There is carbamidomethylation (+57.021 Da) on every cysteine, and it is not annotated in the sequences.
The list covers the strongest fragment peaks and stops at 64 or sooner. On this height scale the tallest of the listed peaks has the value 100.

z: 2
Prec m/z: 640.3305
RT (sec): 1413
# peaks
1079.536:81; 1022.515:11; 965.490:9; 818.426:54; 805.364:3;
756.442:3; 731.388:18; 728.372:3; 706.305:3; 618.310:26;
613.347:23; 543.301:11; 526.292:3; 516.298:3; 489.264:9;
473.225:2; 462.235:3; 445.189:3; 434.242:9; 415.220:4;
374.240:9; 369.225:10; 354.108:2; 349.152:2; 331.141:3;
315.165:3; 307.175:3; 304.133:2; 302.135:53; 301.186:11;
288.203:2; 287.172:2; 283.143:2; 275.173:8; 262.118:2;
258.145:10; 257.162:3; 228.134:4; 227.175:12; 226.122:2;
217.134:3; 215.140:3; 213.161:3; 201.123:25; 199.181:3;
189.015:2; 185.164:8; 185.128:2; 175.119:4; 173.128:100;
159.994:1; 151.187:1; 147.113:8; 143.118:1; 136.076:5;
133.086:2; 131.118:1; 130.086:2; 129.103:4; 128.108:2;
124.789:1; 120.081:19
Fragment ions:
mz,ion
120.081,imm(F)
129.103,y1-H2O
130.086,y1-NH3
147.113,y1
173.128,a2
201.123,b2
228.134,VQ internal
257.162,y2-H2O
258.145,b3
262.118,GGF internal
275.173,y2
287.172,a4
315.165,b4
349.152,GGFS internal
374.240,y3
434.242,a5
445.189,SIED internal
462.235,b5
489.264,y4
618.310,y5
731.388,y6
818.426,y7
965.490,y8
1022.515,y9
1079.536,y10
Matches:
#1 SLGGFSIEDVQK (confidence 99%)
Mods: none
Formula: C56H90N14O20
Calculated mass: 1278.6456 Da
Protein: PHD finger protein 6 (PHF6, Q8IWS0)
Organism: Homo sapiens
Observed mass: 1278.646 Da
Order taken from the database: S1-L2

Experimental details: Sample organism: Homo sapiens. The sample: run type: fraction series; strain: HEK293; material: cells; fraction: 08. Peptide fragmentation: HCD.